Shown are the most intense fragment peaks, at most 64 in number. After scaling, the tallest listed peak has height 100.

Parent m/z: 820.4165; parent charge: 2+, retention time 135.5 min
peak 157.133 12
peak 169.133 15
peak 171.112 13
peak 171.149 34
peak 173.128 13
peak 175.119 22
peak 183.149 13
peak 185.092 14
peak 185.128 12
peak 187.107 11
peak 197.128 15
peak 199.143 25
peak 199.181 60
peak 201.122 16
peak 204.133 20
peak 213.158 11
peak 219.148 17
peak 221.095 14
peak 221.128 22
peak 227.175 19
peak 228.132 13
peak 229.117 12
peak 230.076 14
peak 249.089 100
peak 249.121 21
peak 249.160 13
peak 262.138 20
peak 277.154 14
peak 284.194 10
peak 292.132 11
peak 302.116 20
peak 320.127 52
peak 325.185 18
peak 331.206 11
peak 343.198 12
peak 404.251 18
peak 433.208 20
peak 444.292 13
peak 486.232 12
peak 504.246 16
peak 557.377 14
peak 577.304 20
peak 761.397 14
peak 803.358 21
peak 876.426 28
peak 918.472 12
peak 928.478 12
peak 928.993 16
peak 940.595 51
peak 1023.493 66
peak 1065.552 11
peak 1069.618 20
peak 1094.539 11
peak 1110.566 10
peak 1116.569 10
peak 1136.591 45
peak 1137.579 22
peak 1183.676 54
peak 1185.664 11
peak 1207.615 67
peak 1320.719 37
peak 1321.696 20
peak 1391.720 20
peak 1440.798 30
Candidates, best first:
- M[Oxidation]TALALFDDLETVGK, firm
Calculated mass: 1638.8175 Da | Explained intensity: 46% | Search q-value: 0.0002 | Neutral mass: 1638.818 Da
Interpreted peaks:
- y2, 204.13
- y4, 404.25
- y7, 761.40
- y8, 876.43
- y9, 1023.49
- y10, 1136.59
- y11, 1207.62
- y12, 1320.72
- y13, 1391.72
- b2, 249.09
- b3, 320.13
- b4, 433.21
- b5, 504.25
- y2-NH3, 187.11
- b2-CH4SO, 185.09
- b3-H2O, 302.12
- b5-H2O, 486.23
- a2, 221.10
- a3, 292.13
- int AL-CO, 157.13
- int TV-CO, 173.13
- int AL, 185.13
- int TV, 201.12
- int DL, 229.12

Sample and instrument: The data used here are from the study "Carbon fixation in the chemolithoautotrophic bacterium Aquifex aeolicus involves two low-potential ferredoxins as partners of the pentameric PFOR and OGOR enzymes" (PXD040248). The biological material was derived from Aquifex aeolicus. Experimental condition: strain: VF5; material: cells; medium: SME mineral medium with H2/CO2 and thiosulfate; time: late exponential phase; extract: soluble fraction. The peptides result from digestion with trypsin. Mass spectrometer: Q Exactive. Fragmentation method: HCD.